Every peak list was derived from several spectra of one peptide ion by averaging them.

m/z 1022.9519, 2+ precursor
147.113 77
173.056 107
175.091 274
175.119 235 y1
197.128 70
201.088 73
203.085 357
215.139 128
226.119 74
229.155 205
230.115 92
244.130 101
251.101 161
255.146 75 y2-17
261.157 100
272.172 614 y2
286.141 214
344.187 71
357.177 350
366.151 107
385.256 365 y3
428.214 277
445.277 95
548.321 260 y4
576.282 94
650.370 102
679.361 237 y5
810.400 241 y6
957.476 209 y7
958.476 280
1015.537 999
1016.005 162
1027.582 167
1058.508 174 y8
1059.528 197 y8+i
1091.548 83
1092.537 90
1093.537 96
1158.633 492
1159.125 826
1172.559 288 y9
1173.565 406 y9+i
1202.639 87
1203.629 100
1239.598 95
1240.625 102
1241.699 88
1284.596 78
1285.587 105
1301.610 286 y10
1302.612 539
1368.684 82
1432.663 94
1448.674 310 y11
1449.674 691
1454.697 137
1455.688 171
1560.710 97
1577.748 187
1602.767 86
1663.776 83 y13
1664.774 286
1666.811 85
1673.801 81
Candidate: AM[+15.9949]YSQFENTFMMYLPR (prob. 99%)
Modified residues: oxidation on M2
Calculated monoisotopic mass: 2043.8893 Da
Share of listed intensity explained: 29%
Backbone bonds with an ion: 12 of 15
Source protein: Respiratory nitrate reductase 1 beta chain (narH, P11349)
Position in protein: 167-182
Protein's organism: Escherichia coli

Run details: The sample under study is from Escherichia coli. MS2 fragmentation method: HCD.